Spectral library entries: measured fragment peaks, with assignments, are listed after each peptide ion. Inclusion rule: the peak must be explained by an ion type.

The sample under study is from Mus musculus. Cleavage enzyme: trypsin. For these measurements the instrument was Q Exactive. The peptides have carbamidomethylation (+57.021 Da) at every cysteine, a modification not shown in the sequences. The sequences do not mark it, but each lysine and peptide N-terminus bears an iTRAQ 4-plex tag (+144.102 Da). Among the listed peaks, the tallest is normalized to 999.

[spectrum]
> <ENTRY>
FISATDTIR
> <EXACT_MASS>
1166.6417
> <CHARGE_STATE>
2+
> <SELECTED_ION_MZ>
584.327
             n    Product m/z     norm. int.          label
-----------------------------------------------------------
             1       120.0810            134     immonium F
             2       145.1080            999     intact tag
             3       158.0920            174         y1-NH3
             4       175.1190            818             y1
             5       264.1830            277             a1
             6       288.2030            178             y2
             7       292.1780            756             b1
             8       389.2500            810             y3
             9       405.2610            169             b2
            10       545.3210            132         b4-H2O
            11       605.3250            137             y5
            12       676.3620            221             y6
            13       763.3950            874             y7
            14       779.4060            219             b6
            15       876.4790            862             y8
Conf.: 99%

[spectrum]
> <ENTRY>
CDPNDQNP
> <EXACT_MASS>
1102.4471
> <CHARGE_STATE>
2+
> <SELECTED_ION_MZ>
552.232
             n    Product m/z     norm. int.          label
-----------------------------------------------------------
             1       101.0710             24     immonium Q
             2       145.1090             35     intact tag
             3       212.1030             72         y2-H2O
             4       213.0870             85         y2-NH3
             5       230.1140             40             y2
             6       244.0930             31         int DQ
             7       277.1450             69             a1
             8       305.1400            167             b1
             9       327.1300             59        int DPN
            10       420.1670            999             b2
            11       455.1890             21         y4-H2O
            12       517.2210             36             b3
            13       569.2320             24         y5-H2O
            14       603.2680             25             a4
            15       631.2630            222             b4
            16       729.2650             35         b5-NH3
            17       746.2900            330             b5
            18       874.3490             78             b6
            19       988.3920             30             b7
Conf.: 99%

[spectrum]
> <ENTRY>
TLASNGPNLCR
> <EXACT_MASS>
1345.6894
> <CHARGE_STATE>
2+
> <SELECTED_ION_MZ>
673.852
             n    Product m/z     norm. int.          label
-----------------------------------------------------------
             1       145.1090            500     intact tag
             2       158.0920            107         y1-NH3
             3       175.1190            518             y1
             4       212.1030            163         int PN
             5       218.1620            999             a1
             6       246.1570            964             b1
             7       269.1240            121        int NGP
             8       318.1230            259         y2-NH3
             9       325.1870            118        int PNL
            10       331.2460            138             a2
            11       335.1500            168             y2
            12       359.2410            480             b2
            13       382.2080            102       int GPNL
            14       402.2830            108             a3
            15       430.2780            437             b3
            16       431.2070            102         y3-NH3
            17       448.2340            124             y3
            18       499.3000            155         b4-H2O
            19       517.3110             96             b4
            20       545.2500            187         y4-NH3
            21       631.3540            111             b5
            22       642.3030            169         y5-NH3
            23       659.3300            265             y5
            24       688.3760            168             b6
            25       699.3250            252         y6-NH3
            26       716.3510            525             y6
            27       813.3680            179         y7-NH3
            28       830.3940            372             y7
            29       900.3950            110         y8-NH3
            30       917.4260            857             y8
            31       971.4390            105         y9-NH3
            32       988.4630            914             y9
            33      1084.5240             99        y10-NH3
            34      1101.5470            791            y10
Conf.: 99%

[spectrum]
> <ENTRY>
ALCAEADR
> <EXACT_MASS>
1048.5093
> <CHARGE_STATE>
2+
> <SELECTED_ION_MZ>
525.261
             n    Product m/z     norm. int.          label
-----------------------------------------------------------
             1       112.0870             65 immonium R-NH3
             2       133.0430             87 immonium C(cam)
             3       145.1080            420     intact tag
             4       158.0920            194         y1-NH3
             5       175.1190            999             y1
             6       188.1500            242             a1
             7       201.0870             63         int AE
             8       216.1460            356             b1
             9       232.0750            106         int CA
            10       273.1190            114         y2-NH3
            11       329.2300            118             b2
            12       344.1560             96         y3-NH3
            13       345.1580            126        int LCA
            14       361.1180            154        int CAE
            15       361.1830            223             y3
            16       432.1540             61       int CAEA
            17       461.2670             83             a3
            18       489.2620            144             b3
            19       490.2260             67             y4
            20       560.2990            118             b4
            21       561.2620            170             y5
            22       689.3420            122             b5
            23       721.2940            298             y6
            24       834.3790            357             y7
Conf.: 99%

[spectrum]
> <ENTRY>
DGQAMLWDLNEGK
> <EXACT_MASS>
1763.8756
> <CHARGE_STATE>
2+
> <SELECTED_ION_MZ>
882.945
             n    Product m/z     norm. int.          label
-----------------------------------------------------------
             1       145.1080            601     intact tag
             2       232.1410            207             a1
             3       260.1360            224             b1
             4       291.2150            352             y1
             5       348.2360            687             y2
             6       417.2210            378             a3
             7       445.2160            742             b3
             8       459.2670            201         y3-H2O
             9       488.2580            171             a4
            10       516.2530            999             b4
            11       591.3220            278             y4
            12       619.2980            165             a5
            13       647.2940            515             b5
            14       704.4060            378             y5
            15       760.3790            216             b6
            16       819.4340            266             y6
            17      1005.5110            216             y7
Conf.: 99%